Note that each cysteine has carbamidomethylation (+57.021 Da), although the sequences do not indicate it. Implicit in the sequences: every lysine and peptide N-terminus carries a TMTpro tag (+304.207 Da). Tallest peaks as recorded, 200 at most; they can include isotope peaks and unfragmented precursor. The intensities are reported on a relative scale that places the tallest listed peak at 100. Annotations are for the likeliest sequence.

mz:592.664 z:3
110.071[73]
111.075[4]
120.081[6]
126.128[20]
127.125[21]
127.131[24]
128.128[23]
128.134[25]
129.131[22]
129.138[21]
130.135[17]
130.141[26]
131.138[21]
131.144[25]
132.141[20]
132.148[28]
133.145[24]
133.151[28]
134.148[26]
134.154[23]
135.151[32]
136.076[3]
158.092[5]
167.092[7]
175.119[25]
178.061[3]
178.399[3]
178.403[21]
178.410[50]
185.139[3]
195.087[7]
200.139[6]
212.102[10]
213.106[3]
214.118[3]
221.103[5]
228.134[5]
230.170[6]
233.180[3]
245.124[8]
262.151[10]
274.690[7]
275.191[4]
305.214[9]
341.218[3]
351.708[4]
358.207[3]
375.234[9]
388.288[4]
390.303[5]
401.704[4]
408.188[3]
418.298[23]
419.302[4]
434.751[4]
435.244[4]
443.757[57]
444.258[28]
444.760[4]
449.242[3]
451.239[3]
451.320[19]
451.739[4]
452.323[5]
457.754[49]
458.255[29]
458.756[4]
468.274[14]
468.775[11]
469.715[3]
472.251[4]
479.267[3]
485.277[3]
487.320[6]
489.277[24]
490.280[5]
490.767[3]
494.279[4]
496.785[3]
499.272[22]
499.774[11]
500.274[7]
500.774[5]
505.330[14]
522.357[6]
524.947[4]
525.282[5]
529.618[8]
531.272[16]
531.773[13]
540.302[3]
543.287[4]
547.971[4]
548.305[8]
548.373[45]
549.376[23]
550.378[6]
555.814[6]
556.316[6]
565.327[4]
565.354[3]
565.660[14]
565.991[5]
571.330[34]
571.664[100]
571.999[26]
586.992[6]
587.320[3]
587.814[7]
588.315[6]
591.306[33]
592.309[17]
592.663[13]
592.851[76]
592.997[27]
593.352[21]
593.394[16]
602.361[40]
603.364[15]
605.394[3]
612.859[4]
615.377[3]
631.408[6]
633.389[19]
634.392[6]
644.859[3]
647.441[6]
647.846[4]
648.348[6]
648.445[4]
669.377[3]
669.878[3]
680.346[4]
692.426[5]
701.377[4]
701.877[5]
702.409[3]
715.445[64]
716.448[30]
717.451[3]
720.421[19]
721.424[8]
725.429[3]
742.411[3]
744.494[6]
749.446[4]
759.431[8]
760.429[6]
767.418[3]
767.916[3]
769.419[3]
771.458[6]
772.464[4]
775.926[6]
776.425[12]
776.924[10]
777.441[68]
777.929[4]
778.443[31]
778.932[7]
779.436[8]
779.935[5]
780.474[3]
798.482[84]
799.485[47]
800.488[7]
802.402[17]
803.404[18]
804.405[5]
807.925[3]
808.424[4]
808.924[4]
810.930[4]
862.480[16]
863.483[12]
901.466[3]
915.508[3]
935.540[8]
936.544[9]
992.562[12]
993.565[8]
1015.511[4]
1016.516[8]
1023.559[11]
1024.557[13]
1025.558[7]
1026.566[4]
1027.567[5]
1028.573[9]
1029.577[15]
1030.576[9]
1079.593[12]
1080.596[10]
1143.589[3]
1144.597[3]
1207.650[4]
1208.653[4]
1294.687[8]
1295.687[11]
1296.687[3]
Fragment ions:
175.119,y1 +R
262.151,y2 +S
375.234,y3 +L
489.277,y4 +N
602.361,y5 +L
715.445,y6 +L
862.480,y7 +M(+15.99)
1143.589,y10 +SGH
418.298,b1 +L
505.330,b2 +S
633.389,b3 +Q
720.421,b4 +S
777.441,b5 +G
457.754,b6 2+ +H
531.272,b7 2+ +M(+15.99)
587.814,b8 2+ +L
701.377,b10 2+ +LN
158.092,y1-NH3
245.124,y2-NH3
358.207,y3-NH3
472.251,y4-NH3
798.482,y7-CH4SO
935.540,y8-CH4SO
992.562,y9-CH4SO
1079.593,y10-CH4SO
1207.650,y11-CH4SO
1294.687,y12-CH4SO
487.320,b2-H2O
615.377,b3-H2O
702.409,b4-H2O
759.431,b5-H2O
449.242,b6-NH3 2+
390.303,a1
605.394,a3
692.426,a4
749.446,a5
571.330,p-CH4SO 3+
586.992,p-NH3 3+
592.663,p 3+
341.218,internal-LLN
110.071,imm H
305.214,cleaved tag
126.128,reporter
127.125,reporter
127.131,reporter
128.128,reporter
128.134,reporter
129.131,reporter
129.138,reporter
130.135,reporter
130.141,reporter
131.138,reporter
131.144,reporter
132.141,reporter
132.148,reporter
133.145,reporter
133.151,reporter
134.148,reporter
134.154,reporter
135.151,reporter
111.075,imm H iso1
419.302,b1 iso1
458.255,b6 2+ iso1
458.756,b6 2+ iso2
490.280,y4 iso1
531.773,b7 2+ iso1
588.315,b8 2+ iso1
603.364,y5 iso1
634.392,b3 iso1
701.877,b10 2+ iso1
716.448,y6 iso1
717.451,y6 iso2
721.424,b4 iso1
760.429,b5-H2O iso1
778.443,b5 iso1
799.485,y7-CH4SO iso1
800.488,y7-CH4SO iso2
863.483,y7 iso1
936.544,y8-CH4SO iso1
993.565,y9-CH4SO iso1
1080.596,y10-CH4SO iso1
1144.597,y10 iso1
1208.653,y11-CH4SO iso1
1295.687,y12-CH4SO iso1
1296.687,y12-CH4SO iso2
Proposed sequence: LSQSGHM(+15.99)LLNLSR
Estimated probability: 99%
Formula: C69[13C]7H131N21[15N]2O23S | Calculated monoisotopic mass: 1774.9684 Da | Backbone bonds with an ion: 12 of 12 | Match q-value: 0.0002 | Stretches of unproven order: none
Probable co-eluting peptide: GNDPNVNIVPK/3 at m/z 592.35, with y1 451.320, y2 548.373, b3 591.306, y3 647.441, b5 802.402, b6 901.466, b7 1015.511

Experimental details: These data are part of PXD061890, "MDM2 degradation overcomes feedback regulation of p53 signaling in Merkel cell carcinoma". This sample is of Homo sapiens origin. Proteins were subjected to digestion with trypsin. Fragmentation by HCD; spectra measured on Orbitrap Fusion Lumos.